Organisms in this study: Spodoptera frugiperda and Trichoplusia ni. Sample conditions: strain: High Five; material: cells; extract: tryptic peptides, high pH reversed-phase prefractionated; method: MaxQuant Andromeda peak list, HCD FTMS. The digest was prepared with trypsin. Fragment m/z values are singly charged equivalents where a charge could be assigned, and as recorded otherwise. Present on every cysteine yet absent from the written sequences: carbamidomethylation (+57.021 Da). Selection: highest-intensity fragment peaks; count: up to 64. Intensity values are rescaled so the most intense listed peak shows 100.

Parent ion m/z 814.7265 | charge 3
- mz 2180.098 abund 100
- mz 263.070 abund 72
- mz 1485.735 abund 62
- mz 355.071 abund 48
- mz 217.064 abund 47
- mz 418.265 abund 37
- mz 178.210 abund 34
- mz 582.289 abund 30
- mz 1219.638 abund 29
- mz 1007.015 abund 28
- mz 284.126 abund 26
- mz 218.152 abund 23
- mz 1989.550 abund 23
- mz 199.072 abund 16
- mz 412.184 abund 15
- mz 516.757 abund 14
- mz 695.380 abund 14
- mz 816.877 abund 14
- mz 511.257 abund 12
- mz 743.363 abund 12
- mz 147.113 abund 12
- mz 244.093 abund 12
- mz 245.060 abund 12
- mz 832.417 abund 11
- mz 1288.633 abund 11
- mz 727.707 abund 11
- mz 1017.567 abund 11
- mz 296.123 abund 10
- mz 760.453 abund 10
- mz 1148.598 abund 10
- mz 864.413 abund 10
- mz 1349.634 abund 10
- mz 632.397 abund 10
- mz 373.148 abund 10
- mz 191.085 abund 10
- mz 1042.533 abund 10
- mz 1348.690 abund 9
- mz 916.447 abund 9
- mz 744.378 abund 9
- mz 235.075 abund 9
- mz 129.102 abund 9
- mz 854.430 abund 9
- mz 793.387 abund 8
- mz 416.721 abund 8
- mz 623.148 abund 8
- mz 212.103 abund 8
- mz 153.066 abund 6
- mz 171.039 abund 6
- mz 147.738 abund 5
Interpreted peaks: y_1 147.113 | y_2 218.152 | y_4 418.265 | y_6 632.397 | y_7 760.453 | y_9 1017.567 | y_10 1148.598 | y_11 1219.638 | y_12 1348.690 | y_13 1485.735 | y_13++ 743.363 | y_20 2180.098 | b_2 263.070 | y_1-H2O 129.102 | b_2-CH4SO 199.072 | b_2-H2O 245.060 | b_3-CH4SO 296.123 | a_2 235.075 | internal DQ 244.093 | internal DPA 284.126 | internal PADQ 412.184 | internal PADQVA 582.289
Peptide call: M[+15.9949]DPADQVAIHEAMEQQTISIAK
Posterior probability: 0.99
Chemical formula: C102H168N28O37S2 | Mass error: +0.4 ppm | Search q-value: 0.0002 | From protein: DNA replication licensing factor MCM6 (LOC113495298, A0A7E5VN70) | Residues: 464-485